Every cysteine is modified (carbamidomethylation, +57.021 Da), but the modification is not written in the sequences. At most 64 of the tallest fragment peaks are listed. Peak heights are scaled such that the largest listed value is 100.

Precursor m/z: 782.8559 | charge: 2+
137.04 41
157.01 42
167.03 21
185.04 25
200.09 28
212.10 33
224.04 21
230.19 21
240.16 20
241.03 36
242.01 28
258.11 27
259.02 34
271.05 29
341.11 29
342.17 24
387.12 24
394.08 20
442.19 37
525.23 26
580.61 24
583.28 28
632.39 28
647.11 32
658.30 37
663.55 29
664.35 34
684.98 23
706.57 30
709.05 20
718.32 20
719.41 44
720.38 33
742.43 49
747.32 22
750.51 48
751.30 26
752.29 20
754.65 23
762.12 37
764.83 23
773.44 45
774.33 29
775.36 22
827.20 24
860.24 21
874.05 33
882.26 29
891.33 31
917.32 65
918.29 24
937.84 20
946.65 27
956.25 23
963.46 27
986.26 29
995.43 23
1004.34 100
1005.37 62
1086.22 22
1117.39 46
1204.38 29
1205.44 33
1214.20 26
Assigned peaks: {"212.10": "y2", "341.11": "y3", "442.19": "y4", "658.30": "y6", "773.44": "y7", "860.24": "y8", "917.32": "y9", "1004.34": "y10", "1117.39": "y11", "1204.38": "y12", "747.32": "y15++", "137.04": "y1-H2O", "918.29": "y9 13C", "1005.37": "y10 13C"}
Assignment: ASTTSLSGSDSETEGK(+8)
How sure: 0.99
Mods: a heavy SILAC label on K16 | Chemical formula: C54[13C]6H101N15[15N]2O31 | Calculated monoisotopic mass: 1563.6991 Da | Precursor mass error: -1.2 ppm | Share of listed intensity explained: 30% | Bonds covered: 11 of 15 | Order taken from the database: S2-T4, S11-E12, G15-K16

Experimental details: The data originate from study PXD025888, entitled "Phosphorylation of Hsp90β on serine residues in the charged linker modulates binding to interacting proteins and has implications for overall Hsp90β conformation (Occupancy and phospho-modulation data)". Species of origin: Homo sapiens. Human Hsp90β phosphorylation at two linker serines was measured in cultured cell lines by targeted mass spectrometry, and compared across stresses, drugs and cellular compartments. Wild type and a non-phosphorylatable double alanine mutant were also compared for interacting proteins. The peptides were measured on Orbitrap Fusion. Fragment m/z values are accurate only to about 0.5.